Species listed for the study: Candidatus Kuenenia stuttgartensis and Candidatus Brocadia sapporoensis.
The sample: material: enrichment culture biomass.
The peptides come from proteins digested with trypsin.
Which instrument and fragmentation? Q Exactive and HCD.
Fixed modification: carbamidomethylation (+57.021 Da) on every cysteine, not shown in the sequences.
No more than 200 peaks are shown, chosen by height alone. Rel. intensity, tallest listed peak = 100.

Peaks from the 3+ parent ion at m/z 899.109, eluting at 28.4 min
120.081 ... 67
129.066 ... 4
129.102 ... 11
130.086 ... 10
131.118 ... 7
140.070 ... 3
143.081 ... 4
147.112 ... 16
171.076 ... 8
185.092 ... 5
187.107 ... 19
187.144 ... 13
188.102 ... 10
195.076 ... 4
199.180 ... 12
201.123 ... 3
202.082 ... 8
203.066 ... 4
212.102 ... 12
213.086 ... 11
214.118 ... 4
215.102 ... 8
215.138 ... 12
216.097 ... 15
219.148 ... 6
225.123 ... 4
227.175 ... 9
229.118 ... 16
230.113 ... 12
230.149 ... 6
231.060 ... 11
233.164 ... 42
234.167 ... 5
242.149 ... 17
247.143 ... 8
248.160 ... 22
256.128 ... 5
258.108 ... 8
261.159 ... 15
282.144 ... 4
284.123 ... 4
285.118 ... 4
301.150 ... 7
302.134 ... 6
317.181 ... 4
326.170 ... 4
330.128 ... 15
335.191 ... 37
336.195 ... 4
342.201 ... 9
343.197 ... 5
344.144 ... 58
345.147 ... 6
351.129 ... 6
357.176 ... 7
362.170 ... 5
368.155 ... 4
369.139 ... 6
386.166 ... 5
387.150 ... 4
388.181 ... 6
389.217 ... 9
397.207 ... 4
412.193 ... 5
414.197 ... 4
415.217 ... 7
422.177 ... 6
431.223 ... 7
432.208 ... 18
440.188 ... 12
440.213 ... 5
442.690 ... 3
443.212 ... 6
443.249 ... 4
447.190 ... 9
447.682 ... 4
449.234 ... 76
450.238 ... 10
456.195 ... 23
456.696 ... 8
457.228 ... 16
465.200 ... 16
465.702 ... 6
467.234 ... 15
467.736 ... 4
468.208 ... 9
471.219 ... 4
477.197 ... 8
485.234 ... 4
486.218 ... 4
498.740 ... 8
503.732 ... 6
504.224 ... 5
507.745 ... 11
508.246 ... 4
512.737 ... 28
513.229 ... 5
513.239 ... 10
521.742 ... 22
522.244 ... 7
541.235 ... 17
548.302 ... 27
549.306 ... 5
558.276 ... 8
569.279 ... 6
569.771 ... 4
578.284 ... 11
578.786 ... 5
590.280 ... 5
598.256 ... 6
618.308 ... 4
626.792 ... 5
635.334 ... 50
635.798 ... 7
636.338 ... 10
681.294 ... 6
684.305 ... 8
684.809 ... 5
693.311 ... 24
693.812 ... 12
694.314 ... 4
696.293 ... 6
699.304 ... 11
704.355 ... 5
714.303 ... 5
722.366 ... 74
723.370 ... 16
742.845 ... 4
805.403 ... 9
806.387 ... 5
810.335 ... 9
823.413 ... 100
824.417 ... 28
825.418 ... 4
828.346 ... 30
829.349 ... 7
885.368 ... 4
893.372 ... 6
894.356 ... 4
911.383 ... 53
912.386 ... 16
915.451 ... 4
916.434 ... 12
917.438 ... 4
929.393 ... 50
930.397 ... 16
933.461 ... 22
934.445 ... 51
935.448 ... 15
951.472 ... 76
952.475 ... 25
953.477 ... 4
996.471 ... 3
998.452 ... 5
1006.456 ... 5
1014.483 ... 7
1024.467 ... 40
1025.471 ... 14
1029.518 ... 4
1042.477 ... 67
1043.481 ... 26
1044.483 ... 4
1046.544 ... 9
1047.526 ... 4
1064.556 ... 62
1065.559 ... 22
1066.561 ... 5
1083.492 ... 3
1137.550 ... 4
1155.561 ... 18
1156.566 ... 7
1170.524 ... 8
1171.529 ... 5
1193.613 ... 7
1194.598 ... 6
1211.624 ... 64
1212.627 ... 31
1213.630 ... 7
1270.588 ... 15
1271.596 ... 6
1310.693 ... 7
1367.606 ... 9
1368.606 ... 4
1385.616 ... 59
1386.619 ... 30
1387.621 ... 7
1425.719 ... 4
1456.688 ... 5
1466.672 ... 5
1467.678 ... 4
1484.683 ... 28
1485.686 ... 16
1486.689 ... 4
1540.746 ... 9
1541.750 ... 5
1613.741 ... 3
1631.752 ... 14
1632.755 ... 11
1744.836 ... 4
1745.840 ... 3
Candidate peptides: {"NTSHTGTETLLDDVFIQTSSVNSTK": "very high"}
PTMs: none
Elemental formula: C113H183N31O45
Calculated mass: 2694.2984 Da
Matched intensity: 89%
Peak annotations: 120.08 = F immonium, 129.10 = y(1)-H2O, 130.09 = y(1)-NH3, 147.11 = y(1), 187.11 = int SV, 187.14 = int TL-CO, 188.10 = a(2), 199.18 = int LL-CO, 201.12 = int LD-CO, 202.08 = int NS, 203.07 = int DD-CO, 212.10 = int QT-H2O, 214.12 = int VN, 215.10 = int DV, 215.14 = int TL, 216.10 = b(2), 219.15 = int VF-CO, 225.12 = y(4)++, 227.18 = int LL, 229.12 = int LD, 230.11 = int QT, 230.15 = y(2)-H2O, 231.06 = int DD, 233.16 = int FI-CO, 234.17 = int FI-CO isotope, 242.15 = int IQ, 247.14 = int VF, 248.16 = y(2), 261.16 = int FI, 285.12 = b(3)-H2O, 301.15 = int SVN, 317.18 = y(3)-H2O, 330.13 = int DDV, 335.19 = y(3), 336.20 = y(3) isotope, 342.20 = int LLD, 343.20 = int IQT, 344.14 = int LDD, 345.15 = int LDD isotope, 362.17 = int DVF, 388.18 = int SSVN, 389.22 = int FIQ, 412.19 = a(4), 422.18 = b(4)-H2O, 431.22 = y(4)-H2O, 432.21 = y(4)-NH3, 440.19 = b(4), 443.21 = int LDDV, 443.25 = int TLLD, 449.23 = y(4), 450.24 = y(4) isotope, 456.20 = b(9)-H2O++, 456.70 = b(9)-H2O++ isotope, 457.23 = int LLDD, 465.20 = b(9)++, 465.70 = b(9)++ isotope, 467.23 = y(9)-H2O++, 467.74 = y(9)-H2O++ isotope, 477.20 = int DDVF, 512.74 = b(10)-H2O++, 513.23 = b(10)-NH3++, 513.24 = a(5), 521.74 = b(10)++, 522.24 = b(10)++ isotope, 541.24 = b(5), 548.30 = y(5), 549.31 = y(5) isotope, 569.28 = b(11)-H2O++, 569.77 = b(11)-NH3++, 578.28 = b(11)++, 578.79 = b(11)++ isotope, 598.26 = b(6), 618.31 = y(6)-NH3, 626.79 = b(12)-H2O++, 635.33 = y(6), 635.80 = b(12)++, 636.34 = y(6) isotope, 681.29 = b(7)-H2O, 684.31 = b(13)-H2O++, 684.81 = b(13)-H2O++ isotope, 693.31 = b(13)++, 693.81 = b(13)++ isotope, 694.31 = b(13)++ 2nd isotope, 699.30 = b(7), 704.36 = y(7)-H2O, 722.37 = y(7), 723.37 = y(7) isotope, 742.85 = b(14)++, 805.40 = y(8)-H2O, 806.39 = y(8)-NH3, 810.34 = b(8)-H2O, 823.41 = y(8), 824.42 = y(8) isotope, 825.42 = y(8) 2nd isotope, 828.35 = b(8), 829.35 = b(8) isotope, 911.38 = b(9)-H2O, 912.39 = b(9)-H2O isotope, 929.39 = b(9), 930.40 = b(9) isotope, 933.46 = y(9)-H2O, 934.45 = y(9)-NH3, 935.45 = y(9)-NH3 isotope, 951.47 = y(9), 952.48 = y(9) isotope, 953.48 = y(9) 2nd isotope, 1014.48 = a(10), 1024.47 = b(10)-H2O, 1025.47 = b(10)-H2O isotope, 1042.48 = b(10), 1043.48 = b(10) isotope, 1044.48 = b(10) 2nd isotope, 1046.54 = y(10)-H2O, 1047.53 = y(10)-NH3, 1064.56 = y(10), 1065.56 = y(10) isotope, 1066.56 = y(10) 2nd isotope, 1137.55 = b(11)-H2O, 1155.56 = b(11), 1156.57 = b(11) isotope, 1193.61 = y(11)-H2O, 1194.60 = y(11)-NH3, 1211.62 = y(11), 1212.63 = y(11) isotope, 1213.63 = y(11) 2nd isotope, 1270.59 = b(12), 1271.60 = b(12) isotope, 1310.69 = y(12), 1367.61 = b(13)-H2O, 1368.61 = b(13)-H2O isotope, 1385.62 = b(13), 1386.62 = b(13) isotope, 1387.62 = b(13) 2nd isotope, 1425.72 = y(13), 1456.69 = a(14), 1466.67 = b(14)-H2O, 1467.68 = b(14)-H2O isotope, 1484.68 = b(14), 1485.69 = b(14) isotope, 1486.69 = b(14) 2nd isotope, 1540.75 = y(14), 1541.75 = y(14) isotope, 1613.74 = b(15)-H2O, 1631.75 = b(15), 1632.76 = b(15) isotope, 1744.84 = b(16), 1745.84 = b(16) isotope